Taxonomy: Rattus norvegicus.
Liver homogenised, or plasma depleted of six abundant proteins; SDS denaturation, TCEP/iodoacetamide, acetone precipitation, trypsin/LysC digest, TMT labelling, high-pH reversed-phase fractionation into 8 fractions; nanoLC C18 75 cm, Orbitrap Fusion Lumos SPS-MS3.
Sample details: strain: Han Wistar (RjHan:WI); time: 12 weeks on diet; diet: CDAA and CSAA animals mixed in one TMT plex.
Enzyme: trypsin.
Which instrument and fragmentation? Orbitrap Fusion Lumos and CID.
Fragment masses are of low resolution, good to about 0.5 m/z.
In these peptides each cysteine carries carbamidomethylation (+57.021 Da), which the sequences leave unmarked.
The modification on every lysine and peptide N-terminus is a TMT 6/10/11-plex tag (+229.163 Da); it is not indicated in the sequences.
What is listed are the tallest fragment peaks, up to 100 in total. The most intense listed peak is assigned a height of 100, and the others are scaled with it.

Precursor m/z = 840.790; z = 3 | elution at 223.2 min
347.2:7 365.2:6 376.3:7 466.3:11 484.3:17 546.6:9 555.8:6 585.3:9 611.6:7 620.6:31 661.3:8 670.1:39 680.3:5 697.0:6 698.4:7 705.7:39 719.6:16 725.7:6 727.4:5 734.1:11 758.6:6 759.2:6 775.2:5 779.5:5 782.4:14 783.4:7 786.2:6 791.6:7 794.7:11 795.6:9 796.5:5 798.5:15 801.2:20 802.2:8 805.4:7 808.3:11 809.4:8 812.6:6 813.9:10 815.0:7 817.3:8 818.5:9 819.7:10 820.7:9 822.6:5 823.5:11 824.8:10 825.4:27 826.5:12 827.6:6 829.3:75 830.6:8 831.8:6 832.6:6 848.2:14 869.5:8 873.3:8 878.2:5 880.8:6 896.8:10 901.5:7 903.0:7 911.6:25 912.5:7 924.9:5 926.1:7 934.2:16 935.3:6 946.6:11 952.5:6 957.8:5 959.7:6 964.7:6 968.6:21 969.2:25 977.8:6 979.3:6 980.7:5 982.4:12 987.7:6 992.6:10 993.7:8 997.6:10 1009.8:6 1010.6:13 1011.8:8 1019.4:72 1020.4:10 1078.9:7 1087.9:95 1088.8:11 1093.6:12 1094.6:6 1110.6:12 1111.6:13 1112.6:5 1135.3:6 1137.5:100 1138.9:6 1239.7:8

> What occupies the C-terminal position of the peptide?
Threonine (T).

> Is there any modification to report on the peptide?
The answer is no.

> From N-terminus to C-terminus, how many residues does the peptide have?
21 amino acid residues.

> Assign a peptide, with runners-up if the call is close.
NLPDINTLEVAGDIQLTHVQT [99%]

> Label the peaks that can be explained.
347.2 → y3 +VQT
484.3 → y4 +H
585.3 → y5 +T
698.4 → y6 +L
826.5 → y7 +Q
1111.6 → y10 +GDI
782.4 → b5
997.6 → b7 +NT
1110.6 → b8 +L
1239.7 → b9 +E
620.6 → b9²⁺
670.1 → b10²⁺ +V
705.7 → b11²⁺ +A
734.1 → b12²⁺ +G
848.2 → b14²⁺ +DI
968.6 → b16²⁺ +QL
1019.4 → b17²⁺ +T
1087.9 → b18²⁺ +H
1137.5 → b19²⁺ +V
466.3 → y4-H2O
1093.6 → b8-NH3 or y10-H2O
783.4 → b5 M+1
827.6 → y7 M+1
1112.6 → y10 M+1

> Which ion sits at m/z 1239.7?
The identity of the m/z 1239.7 peak is b9: the first 9 residues (NLPDINTLE), charge 1+.

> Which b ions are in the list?
b5, b7, b8, b9, b10, b11, b12, b14, b16, b17, b18 and b19.

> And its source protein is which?
Galectin-9 (Lgals9, P97840), residues 334 to 354.

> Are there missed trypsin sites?
None were missed.